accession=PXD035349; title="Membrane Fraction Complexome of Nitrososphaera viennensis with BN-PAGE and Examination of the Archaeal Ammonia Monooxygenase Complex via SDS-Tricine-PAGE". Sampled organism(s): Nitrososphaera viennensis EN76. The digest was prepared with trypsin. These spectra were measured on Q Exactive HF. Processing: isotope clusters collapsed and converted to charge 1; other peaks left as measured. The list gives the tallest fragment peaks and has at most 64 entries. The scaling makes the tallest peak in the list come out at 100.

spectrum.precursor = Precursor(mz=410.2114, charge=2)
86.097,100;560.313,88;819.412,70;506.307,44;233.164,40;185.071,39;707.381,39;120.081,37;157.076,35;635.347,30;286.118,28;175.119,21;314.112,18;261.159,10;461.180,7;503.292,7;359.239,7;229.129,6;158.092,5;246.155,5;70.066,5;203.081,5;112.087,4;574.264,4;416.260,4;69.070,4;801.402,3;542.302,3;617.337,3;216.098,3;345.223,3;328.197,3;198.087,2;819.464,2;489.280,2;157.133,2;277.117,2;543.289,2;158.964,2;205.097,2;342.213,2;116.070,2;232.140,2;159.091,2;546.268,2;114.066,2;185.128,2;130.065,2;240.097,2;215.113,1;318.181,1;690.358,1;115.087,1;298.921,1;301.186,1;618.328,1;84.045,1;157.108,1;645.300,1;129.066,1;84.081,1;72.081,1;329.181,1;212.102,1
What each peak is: y1 = 175.119 | y2 = 246.155 | y3 = 359.239 | b3 = 216.098 | b5 = 461.180 | b6 = 574.264 | b7 = 645.300 | y1-H2O = 157.108 | y1-NH3 = 158.092 | y2-NH3 = 229.129 | y3-NH3 = 342.213 | b3-H2O = 198.087 | a6 = 546.268 | parent = 819.412 | L/I immonium = 86.097 | R-NH3 immonium = 112.087
Leading candidate: TGGNMLAR
Reliability: 0.50
Also possible: anything else, 0.50
Measured neutral mass: 818.408 Da